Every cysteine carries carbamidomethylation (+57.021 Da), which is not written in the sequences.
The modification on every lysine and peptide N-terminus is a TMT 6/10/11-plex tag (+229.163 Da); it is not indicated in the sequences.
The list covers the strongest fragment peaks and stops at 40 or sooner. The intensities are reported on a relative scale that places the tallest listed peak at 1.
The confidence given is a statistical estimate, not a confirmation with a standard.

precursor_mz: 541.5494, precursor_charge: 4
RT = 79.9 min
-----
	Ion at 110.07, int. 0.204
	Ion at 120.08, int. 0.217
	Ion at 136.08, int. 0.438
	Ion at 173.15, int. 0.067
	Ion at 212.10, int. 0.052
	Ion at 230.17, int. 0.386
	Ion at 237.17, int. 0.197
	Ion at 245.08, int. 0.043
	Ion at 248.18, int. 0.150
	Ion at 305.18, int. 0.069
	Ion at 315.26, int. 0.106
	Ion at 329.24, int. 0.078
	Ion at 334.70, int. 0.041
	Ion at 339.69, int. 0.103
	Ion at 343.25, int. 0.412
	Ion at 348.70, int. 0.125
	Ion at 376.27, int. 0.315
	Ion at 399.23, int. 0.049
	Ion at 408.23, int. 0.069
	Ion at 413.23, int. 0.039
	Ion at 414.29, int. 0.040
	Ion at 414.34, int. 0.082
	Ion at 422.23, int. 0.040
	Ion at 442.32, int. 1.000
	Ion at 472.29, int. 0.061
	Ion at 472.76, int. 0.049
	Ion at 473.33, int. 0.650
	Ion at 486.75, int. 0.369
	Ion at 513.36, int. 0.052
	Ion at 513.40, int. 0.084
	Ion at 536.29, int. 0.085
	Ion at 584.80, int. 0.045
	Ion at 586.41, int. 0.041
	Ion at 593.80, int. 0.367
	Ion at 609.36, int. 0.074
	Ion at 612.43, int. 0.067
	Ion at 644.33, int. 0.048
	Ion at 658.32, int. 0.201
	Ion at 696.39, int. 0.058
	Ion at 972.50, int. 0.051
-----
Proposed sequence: IEHSFEVDEYVLPK [near certain]
PTMs: only the fixed ones | Chemical formula: C95[13C]8H157N19[15N]2O29 | Monoisotopic mass: 2162.1665 Da | Error: +0.9 ppm | Cleavages seen: 12 of 13 | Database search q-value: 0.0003
Fragment matches: y2 473.33 | imm. Y 136.08 | b1 343.25 | whole tag 230.17 | b6^2+ 486.75 | b8^2+ 593.80 | y1 376.27 | imm. F 120.08 | imm. H 110.07 | b9^2+ 658.32 | y2^2+ 237.17 | b4^2+ 348.70 | a1 315.26 | b4-H2O^2+ 339.69 | b7^2+ 536.29 | b3 609.36 | b3^2+ 305.18 | b2 472.29 | b4 696.39 | b6 972.50 | b8-H2O^2+ 584.80 | internal DE 245.08 | y3 586.41 | b5^2+ 422.23 | b5-H2O^2+ 413.23

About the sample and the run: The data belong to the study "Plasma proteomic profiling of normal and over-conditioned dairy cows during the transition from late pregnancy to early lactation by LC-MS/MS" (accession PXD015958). In terms of species, the sample is from Bos taurus. The study asks how the plasma proteome of dairy cows changes during the transition from late pregnancy to early lactation, and whether it differs between over-conditioned (high body condition score) and normal cows. Plasma from 5 cows per group at days -49, +7 and +21 relative to calving was measured by TMT 10plex quantitative proteomics, with a pooled internal standard in each plex. Sample conditions: strain: Holstein; material: blood plasma. Enzymatic digestion was performed using trypsin. Mass spectrometer used: Q Exactive Plus.